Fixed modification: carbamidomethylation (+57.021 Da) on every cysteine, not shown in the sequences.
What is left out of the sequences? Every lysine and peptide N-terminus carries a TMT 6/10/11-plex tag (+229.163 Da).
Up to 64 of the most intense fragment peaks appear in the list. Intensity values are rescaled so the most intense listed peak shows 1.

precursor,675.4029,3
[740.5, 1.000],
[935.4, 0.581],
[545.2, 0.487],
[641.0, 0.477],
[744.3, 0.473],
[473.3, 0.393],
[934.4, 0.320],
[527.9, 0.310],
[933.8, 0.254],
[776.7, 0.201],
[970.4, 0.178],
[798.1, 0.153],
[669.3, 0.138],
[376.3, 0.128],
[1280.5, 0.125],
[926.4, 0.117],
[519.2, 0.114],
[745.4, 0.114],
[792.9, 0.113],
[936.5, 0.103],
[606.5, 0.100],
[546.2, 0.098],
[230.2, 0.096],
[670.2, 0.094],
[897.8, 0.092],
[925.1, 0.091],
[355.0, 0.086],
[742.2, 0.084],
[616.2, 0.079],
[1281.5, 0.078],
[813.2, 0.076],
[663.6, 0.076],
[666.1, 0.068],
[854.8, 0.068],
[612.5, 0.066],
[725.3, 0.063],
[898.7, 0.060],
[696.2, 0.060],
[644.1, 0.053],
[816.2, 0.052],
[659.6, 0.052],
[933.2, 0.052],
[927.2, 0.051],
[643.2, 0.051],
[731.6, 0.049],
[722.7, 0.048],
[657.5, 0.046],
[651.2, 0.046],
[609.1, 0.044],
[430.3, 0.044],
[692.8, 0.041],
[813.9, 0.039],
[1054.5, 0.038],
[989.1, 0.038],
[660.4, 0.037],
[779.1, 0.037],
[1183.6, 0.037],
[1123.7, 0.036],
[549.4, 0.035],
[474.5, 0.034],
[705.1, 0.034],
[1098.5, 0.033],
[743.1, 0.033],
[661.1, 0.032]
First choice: SLDAQPEQLALRPK [99%]
Modifications: only the fixed ones | Explained intensity: 55% | Bonds covered: 10 of 13 | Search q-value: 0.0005 | Species: Mus musculus | Precursor neutral mass: 2023.187 Da | Order not fixed by the main ion series: S1-L2, A10-R12
Peak assignments:
m/z 376.3: y1 +K
m/z 473.3: y2 +P
m/z 1054.5: y7
m/z 527.9: y7(2+)
m/z 1183.6: y8 +E
m/z 641.0: y9(2+) +P
m/z 705.1: y10(2+) +Q
m/z 740.5: y11(2+) +A
m/z 798.1: y12(2+) +D
m/z 545.2: b3 +SLD
m/z 616.2: b4 +A
m/z 744.3: b5 +Q
m/z 970.4: b7 +PE
m/z 1098.5: b8 +Q
m/z 606.5: b9(2+) +L
m/z 776.7: b12(2+) +ALR
m/z 519.2: y7-NH3(2+) or y7-H2O(2+)
m/z 669.3: parent-H2O(3+)
m/z 546.2: b3 M+1
m/z 745.4: b5 M+1

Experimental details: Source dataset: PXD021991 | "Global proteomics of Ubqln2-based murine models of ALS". Species listed for the study: Homo sapiens and Mus musculus. Conditions of this sample: material: hippocampus; tmt channels: Ubqln2 knockout and wild type littermates mixed; method: TMT10-plex SPS-MS3, Orbitrap Fusion; fraction: 8. Digestion enzyme: trypsin. MS2 fragmentation method: CID. The fragment scans are low resolution (about ±0.5 m/z).